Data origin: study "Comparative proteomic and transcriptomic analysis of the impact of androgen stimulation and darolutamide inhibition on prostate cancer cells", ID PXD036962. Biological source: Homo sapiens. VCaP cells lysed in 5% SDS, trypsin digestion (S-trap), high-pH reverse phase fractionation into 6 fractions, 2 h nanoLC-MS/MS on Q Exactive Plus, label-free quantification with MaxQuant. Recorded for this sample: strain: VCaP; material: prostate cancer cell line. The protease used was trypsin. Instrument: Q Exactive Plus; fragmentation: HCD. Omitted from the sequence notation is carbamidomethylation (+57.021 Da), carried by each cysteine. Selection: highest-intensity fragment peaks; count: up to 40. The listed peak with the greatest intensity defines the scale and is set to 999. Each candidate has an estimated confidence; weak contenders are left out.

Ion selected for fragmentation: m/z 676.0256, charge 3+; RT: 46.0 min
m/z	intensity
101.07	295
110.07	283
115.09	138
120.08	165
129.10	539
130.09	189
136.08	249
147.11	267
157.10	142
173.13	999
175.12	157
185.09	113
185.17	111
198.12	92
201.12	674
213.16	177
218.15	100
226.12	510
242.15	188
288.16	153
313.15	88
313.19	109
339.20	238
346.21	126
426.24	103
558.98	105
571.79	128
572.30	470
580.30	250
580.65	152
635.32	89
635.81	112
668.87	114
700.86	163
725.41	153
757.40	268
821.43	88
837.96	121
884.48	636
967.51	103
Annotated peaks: 101.07 is Q immonium | 129.10 is y1-H2O | 130.09 is y1-NH3 | 147.11 is y1 | 157.10 is int(SP-CO) | 173.13 is a2 | 185.09 is int(SP) | 198.12 is int(PQ-CO) | 201.12 is b2 | 218.15 is y2 | 226.12 is int(PQ) | 242.15 is int(QL) | 288.16 is b3 | 313.15 is int(SPQ) | 313.19 is int(PSK) | 339.20 is int(PQL) | 346.21 is y4 | 572.30 is y6 | 635.32 is y12-H2O++ | 635.81 is y12-NH3++ | 700.86 is y13++ | 725.41 is y14-CH4SO++ | 757.40 is y14++ | 821.43 is y15++ | 884.48 is y9 | 967.51 is y10-CH4SO
Call: SLSPQLLQQM[+15.9949]PSKPEGAAK
Estimated confidence: 0.99
Molecular formula: C87H148N24O29S; Calculated mass: 2025.0565 Da; Precursor error: -0.7 ppm; Share of listed intensity explained: 75%; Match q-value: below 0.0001; Protein match: SH3 and multiple ankyrin repeat domains protein 2 (SHANK2, Q9UPX8); Location: 444-462; Taxon: Homo sapiens; Observed mass: 2025.055 Da